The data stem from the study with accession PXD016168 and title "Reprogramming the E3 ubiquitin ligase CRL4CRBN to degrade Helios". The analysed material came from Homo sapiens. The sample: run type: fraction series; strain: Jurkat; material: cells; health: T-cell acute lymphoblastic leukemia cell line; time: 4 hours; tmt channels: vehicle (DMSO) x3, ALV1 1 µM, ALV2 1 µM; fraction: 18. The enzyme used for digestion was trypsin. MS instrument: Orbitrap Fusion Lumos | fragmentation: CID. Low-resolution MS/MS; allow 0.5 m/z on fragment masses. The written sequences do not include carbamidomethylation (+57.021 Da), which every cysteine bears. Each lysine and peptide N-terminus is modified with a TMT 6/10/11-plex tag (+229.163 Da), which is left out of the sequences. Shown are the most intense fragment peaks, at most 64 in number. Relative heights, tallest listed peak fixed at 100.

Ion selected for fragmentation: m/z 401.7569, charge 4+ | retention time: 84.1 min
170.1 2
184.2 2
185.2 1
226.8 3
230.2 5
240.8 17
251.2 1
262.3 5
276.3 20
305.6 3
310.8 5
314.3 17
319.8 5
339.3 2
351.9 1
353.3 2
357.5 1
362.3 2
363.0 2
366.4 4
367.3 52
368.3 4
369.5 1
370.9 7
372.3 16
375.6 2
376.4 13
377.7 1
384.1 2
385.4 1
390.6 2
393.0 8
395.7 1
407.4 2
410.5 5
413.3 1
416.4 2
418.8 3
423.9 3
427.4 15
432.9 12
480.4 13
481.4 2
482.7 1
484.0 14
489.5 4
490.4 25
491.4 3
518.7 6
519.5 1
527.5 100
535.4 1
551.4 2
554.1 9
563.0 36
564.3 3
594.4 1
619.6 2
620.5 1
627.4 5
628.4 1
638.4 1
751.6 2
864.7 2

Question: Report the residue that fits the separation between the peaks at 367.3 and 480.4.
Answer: The interval measures 113.1 and matches leucine or isoleucine (L/I), residue mass 113.1.

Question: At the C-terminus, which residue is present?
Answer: K, that is, lysine.

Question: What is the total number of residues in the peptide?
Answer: Peptide length = 10 residues.

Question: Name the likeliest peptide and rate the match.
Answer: HLASLLLHNK, firm

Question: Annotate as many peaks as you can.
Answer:
y1: 376.4
y2: 490.4
y3: 627.4
y3^2: 314.3
y4^2: 370.9
y5^2: 427.4
y6^2: 484.0
y7^2: 527.5
y8^2: 563.0
y9^2: 619.6
b1: 367.3
b1^2: 184.2
b2: 480.4
b2^2: 240.8
b3^2: 276.3
b4^2: 319.8
b5: 751.6
b6^2: 432.9
b7^2: 489.5
b8^3: 372.3
y8-H2O^2: 554.1
b6-H2O^2: 423.9
a1: 339.3
b1 13C: 368.3
b2 13C: 481.4
y2 13C: 491.4
y3 13C: 628.4

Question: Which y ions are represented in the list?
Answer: y1, y2, y3, y4, y5, y6, y7, y8 and y9.